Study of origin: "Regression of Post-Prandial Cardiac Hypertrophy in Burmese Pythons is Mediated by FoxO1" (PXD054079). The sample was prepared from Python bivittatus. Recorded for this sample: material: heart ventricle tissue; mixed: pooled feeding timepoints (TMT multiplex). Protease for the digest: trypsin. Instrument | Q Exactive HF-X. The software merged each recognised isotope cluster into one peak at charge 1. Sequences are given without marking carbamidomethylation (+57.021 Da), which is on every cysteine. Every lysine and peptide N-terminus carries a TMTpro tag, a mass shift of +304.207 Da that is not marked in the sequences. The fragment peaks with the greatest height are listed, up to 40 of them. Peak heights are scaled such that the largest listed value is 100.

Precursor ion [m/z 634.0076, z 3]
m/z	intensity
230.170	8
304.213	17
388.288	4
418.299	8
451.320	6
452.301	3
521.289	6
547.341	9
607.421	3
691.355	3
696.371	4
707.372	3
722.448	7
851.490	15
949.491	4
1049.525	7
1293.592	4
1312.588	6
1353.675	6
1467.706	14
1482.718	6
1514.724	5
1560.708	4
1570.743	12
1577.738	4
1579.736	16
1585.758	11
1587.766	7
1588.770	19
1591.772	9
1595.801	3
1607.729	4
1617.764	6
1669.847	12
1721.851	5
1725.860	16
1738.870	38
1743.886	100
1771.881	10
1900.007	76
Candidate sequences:
#1 LECQVDEDRK (0.99)
Chemical formula: C67[13C]14H136N18[15N]4O27S
Monoisotopic mass: 1899.0017 Da
Error: -0.4 ppm
Bond coverage: 7 of 9
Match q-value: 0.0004
Ions assigned:
* 1900.007 = prec
* 304.213 = y2²⁺
* 851.490 = y4
* 547.341 = b2
* 418.299 = b1
* 1049.525 = b6
* 722.448 = y3
* 1353.675 = y8
* 1482.718 = y9
* 451.320 = y1
* 1293.592 = b8
* 949.491 = y5-NH3
* 707.372 = b3
* 607.421 = y2